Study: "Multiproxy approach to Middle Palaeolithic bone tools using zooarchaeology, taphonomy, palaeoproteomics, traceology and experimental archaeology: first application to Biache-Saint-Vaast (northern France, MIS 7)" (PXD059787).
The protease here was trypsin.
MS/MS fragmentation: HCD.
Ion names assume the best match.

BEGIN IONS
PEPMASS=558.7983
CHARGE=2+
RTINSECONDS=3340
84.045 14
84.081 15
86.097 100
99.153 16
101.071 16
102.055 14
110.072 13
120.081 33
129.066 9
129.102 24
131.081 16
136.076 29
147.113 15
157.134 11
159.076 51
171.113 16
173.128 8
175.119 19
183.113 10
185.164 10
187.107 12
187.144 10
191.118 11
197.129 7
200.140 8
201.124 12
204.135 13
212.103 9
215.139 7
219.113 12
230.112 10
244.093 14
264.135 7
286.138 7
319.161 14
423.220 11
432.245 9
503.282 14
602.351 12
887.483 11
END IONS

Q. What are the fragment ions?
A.
K-NH3 immonium: 84.081
L/I immonium: 86.097
int. GA-CO: 101.071
int. GA: 129.066
y_1-H2O+: 129.102
a_2+: 131.081
y_1+: 147.113
b_2+: 159.076
int. VA: 171.113
y_2-NH3+: 187.107
y_2+: 204.135
b_3-H2O+: 212.103
b_3+: 230.112
int. AGD: 244.093
int. GDI: 286.138
y_3+: 319.161
y_4+: 432.245
y_5+: 503.282
y_6+: 602.351
y_9+: 887.483

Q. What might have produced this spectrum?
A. TGAGDIVALDGK [99%]